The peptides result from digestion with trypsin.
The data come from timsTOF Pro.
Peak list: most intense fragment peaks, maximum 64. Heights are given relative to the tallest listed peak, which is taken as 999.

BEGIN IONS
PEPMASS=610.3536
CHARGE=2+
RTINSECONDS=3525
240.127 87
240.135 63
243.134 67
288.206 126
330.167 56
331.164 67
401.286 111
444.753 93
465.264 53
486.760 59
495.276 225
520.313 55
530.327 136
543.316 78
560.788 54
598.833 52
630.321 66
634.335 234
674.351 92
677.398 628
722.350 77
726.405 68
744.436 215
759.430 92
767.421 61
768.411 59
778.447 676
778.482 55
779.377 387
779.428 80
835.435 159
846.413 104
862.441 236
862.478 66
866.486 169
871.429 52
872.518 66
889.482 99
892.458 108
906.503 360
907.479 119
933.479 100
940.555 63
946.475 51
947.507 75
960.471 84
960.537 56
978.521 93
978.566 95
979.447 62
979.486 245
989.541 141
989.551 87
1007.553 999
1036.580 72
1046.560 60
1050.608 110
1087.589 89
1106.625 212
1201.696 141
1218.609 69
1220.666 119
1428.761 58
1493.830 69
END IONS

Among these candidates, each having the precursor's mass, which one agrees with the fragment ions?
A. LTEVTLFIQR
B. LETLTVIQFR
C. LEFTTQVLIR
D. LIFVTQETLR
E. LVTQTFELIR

E
Match counts for b and y ions: 1 for A, 2 for B, 4 for C, 2 for D and 9 for E.

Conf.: 0.99
Identified fragments:
| m/z | ion |
|---|---|
| 288.21 | y2 |
| 401.29 | y3 |
| 530.33 | y4 |
| 677.40 | y5 |
| 778.45 | y6 |
| 906.50 | y7 |
| 1007.55 | y8 |
| 1106.63 | y9 |
| 543.32 | b5 |
| 889.48 | y7-NH3 |
| 444.75 | y7-H2O++ |
| 989.54 | y8-H2O |
| 495.28 | y8-H2O++ |
| 243.13 | EL internal |
| 331.16 | TQT internal |